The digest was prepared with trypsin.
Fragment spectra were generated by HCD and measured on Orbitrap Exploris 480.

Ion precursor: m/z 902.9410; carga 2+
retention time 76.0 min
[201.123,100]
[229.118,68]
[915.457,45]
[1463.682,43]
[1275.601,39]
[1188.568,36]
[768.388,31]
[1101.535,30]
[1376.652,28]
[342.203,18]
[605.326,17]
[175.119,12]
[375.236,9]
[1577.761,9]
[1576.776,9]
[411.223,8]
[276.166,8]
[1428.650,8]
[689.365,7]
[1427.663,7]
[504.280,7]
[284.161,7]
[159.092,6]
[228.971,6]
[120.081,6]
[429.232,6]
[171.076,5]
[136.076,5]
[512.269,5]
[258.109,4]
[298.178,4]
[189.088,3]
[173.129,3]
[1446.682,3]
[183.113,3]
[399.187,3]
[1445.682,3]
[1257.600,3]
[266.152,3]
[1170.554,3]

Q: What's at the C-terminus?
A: Arginine (R)

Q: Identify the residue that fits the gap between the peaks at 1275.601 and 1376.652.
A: With a residue mass of 101.048, threonine (T) matches the gap of 101.051.

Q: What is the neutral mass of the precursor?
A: Subtract 1.00728 from the m/z and multiply the result by 2: 1803.867 Da.

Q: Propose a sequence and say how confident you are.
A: DILSTSSWFYTEVTR [99%]

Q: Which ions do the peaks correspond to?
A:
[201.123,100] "a2"
[229.118,68] "b2"
[915.457,45] "y7"
[1463.682,43] "y12"
[1275.601,39] "y10"
[1188.568,36] "y9"
[768.388,31] "y6"
[1101.535,30] "y8"
[1376.652,28] "y11"
[342.203,18] "b3"
[605.326,17] "y5"
[175.119,12] "y1"
[375.236,9] "y3"
[1577.761,9] "?"
[1576.776,9] "y13"
[411.223,8] "b4-H2O"
[276.166,8] "y2"
[1428.650,8] "?"
[689.365,7] "?"
[1427.663,7] "?"
[504.280,7] "y4"
[284.161,7] "?"
[159.092,6] "imm. W"
[228.971,6] "?"
[120.081,6] "imm. F"
[429.232,6] "b4"
[171.076,5] "int ST-H2O"
[136.076,5] "imm. Y"
[512.269,5] "b5-H2O"
[258.109,4] "?"
[298.178,4] "?"
[189.088,3] "int ST"
[173.129,3] "?"
[1446.682,3] "y12-H2O M+1"
[183.113,3] "?"
[399.187,3] "?"
[1445.682,3] "y12-H2O"
[1257.600,3] "y10-H2O"
[266.152,3] "?"
[1170.554,3] "y9-H2O"

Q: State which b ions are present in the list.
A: b2, b3 and b4.